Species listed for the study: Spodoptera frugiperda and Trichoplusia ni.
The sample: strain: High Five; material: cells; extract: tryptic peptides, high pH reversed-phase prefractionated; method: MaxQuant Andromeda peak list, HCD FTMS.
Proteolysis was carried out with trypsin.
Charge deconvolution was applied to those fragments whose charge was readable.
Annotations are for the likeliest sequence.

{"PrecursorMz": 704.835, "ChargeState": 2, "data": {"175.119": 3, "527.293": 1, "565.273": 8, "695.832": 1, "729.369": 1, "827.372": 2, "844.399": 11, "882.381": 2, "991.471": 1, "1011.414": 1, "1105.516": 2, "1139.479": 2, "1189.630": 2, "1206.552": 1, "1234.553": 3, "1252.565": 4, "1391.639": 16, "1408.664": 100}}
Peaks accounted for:
y(1) +R	175.119
y(4) +FNE	565.273
y(7) +AMD	882.381
y(8) +E	1011.414
y(9) +Q	1139.479
y(10) +L	1252.565
b(4)	527.293
b(6) +AM	729.369
b(7) +D	844.399
b(8) +F	991.471
b(9) +N	1105.516
b(10) +E	1234.553
b(7)-NH3	827.372
a(10)	1206.552
prec-H2O++	695.832
prec	1408.664
Likeliest peptide: RLQEAMDFNER [high, 99%]
Calculated mass: 1407.6565 Da
Matched intensity: 89%
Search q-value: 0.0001
Measured neutral mass: 1407.655 Da